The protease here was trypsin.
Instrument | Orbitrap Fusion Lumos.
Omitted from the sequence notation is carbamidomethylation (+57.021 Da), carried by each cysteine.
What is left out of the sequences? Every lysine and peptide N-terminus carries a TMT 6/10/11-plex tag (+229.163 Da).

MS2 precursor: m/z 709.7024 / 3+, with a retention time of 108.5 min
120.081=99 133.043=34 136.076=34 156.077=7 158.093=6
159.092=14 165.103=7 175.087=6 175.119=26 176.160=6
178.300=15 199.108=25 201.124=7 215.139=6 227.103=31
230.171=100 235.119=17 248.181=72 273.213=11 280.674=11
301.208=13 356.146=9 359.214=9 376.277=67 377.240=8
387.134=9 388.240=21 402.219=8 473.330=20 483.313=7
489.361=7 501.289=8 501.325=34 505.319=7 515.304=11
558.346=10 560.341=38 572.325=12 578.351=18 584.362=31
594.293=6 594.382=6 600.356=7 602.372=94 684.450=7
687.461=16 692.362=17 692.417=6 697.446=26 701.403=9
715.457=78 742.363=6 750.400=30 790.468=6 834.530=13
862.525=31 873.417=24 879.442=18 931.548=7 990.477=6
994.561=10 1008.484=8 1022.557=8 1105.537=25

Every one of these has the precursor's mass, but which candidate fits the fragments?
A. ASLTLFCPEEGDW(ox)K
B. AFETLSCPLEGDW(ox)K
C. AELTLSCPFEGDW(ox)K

Which one? A, ASLTLFCPEEGDW(ox)K.

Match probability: 0.90
Peaks accounted for: 230.171 is intact tag | 120.081 is Imm-F | 602.372 is b(4) | 715.457 is b(5) | 376.277 is y(1) | 560.341 is y(2)-H2O | 501.325 is b(3) | 133.043 is Imm-C(cam) | 584.362 is b(4)-H2O | 227.103 is int(PE) | 862.525 is b(6) | 750.400 is y(4) | 697.446 is b(5)-H2O | 199.108 is int(PE-CO) | 1105.537 is y(7) | 388.240 is b(2) | 473.330 is a(3) | 879.442 is y(5) | 578.351 is y(2) | 687.461 is a(5) | 159.092 is Imm-W | 301.208 is b(1) | 834.530 is a(6) | 273.213 is a(1) | 994.561 is a(7) | 387.134 is int(CPE) | 356.146 is int(PEE) | 1008.484 is y(6) | 1022.557 is b(7) | 201.124 is int(SL) | 483.313 is b(3)-H2O | 990.477 is y(6)-H2O | 215.139 is int(LT)